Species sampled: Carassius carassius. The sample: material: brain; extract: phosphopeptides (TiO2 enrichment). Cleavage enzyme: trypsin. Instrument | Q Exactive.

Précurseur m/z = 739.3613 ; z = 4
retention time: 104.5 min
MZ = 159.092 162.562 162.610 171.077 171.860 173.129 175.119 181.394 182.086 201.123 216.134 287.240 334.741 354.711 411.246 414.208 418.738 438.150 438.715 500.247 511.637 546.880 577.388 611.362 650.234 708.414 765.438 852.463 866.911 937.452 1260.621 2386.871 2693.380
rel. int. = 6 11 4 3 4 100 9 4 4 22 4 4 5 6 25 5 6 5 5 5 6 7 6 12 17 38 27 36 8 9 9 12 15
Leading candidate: SLSTFQQM[Oxidation]WISKDEYEEAGPSIVHR
Chance of being right: 0.85
Other possibilities: SLSTFQQMW[Oxidation]ISKDEYEEAGPSIVHR [0.05]
PTMs: oxidation on M8
Monoisotopic mass: 2953.3916 Da
Precursor error: +8.3 ppm
Observed mass: 2953.416 Da
Specificity: one end was not made by the enzyme
Residues the ladder does not order: S1-L2, S3-E17, S21-I22, V23-H24
Peak identities (best match): 175.12: y1, 411.25: y3, 611.36: y5, 708.41: y6, 354.71: y6^2+, 765.44: y7, 418.74: y8^2+, 201.12: b2, 173.13: a2, 216.13: int SK, 159.09: immonium W